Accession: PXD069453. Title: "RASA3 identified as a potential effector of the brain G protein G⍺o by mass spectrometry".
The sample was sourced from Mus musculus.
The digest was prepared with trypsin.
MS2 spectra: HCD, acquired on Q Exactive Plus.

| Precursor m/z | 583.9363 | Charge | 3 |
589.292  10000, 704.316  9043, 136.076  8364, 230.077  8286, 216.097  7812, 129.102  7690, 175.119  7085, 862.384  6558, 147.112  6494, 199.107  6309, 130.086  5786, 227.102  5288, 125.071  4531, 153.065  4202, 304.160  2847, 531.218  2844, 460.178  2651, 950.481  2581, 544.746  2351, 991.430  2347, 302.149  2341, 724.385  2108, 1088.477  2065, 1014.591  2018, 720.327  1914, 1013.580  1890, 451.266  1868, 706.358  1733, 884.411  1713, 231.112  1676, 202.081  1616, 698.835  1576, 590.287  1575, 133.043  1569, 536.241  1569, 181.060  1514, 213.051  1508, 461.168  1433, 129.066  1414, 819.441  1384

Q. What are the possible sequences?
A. DNFTAIPEGTN[+0.9840]GVEER
Confidence: secure

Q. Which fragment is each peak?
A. 175.119: y_1+, 199.107: internal-PE-CO, 202.081: a_2+, 213.051: b_2-NH3+, 227.102: internal-PE, 230.077: b_2+, 304.160: y_2+, 460.178: b_4-H2O+, 461.168: b_4-NH3+, 531.218: b_5-H2O+, 536.241: y_10-NH3++, 544.746: y_10++, 589.292: y_5+, 704.316: y_6+, 862.384: y_8+, 991.430: y_9+, 1088.477: y_10+

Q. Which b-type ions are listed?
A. b2.

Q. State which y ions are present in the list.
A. y1, y2, y5, y6, y8, y9 and y10.